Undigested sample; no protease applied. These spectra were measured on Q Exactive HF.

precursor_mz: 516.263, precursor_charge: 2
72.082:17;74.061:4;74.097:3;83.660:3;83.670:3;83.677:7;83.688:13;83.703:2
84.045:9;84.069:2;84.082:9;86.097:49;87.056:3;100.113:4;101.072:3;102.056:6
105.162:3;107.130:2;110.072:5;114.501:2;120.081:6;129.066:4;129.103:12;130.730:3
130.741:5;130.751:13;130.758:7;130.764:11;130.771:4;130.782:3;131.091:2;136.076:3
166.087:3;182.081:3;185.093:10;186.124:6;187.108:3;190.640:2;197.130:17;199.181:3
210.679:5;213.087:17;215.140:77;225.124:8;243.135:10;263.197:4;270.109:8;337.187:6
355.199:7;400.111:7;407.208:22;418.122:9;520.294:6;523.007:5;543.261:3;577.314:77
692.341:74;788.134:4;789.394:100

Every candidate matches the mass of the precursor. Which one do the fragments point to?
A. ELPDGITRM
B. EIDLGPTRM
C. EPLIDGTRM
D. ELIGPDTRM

A
b and y ion matches: 6 for A, 3 for B, 2 for C and 3 for D.

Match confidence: confident
Peaks accounted for:
74.061	imm. T
84.045	imm. E-H2O
86.097	imm. L/I
102.056	a1
185.093	internal PD-CO
213.087	internal PD
215.140	a2
225.124	b2-H2O
243.135	b2
270.109	internal PDG
407.208	y3
520.294	y4
577.314	y5
692.341	y6
789.394	y7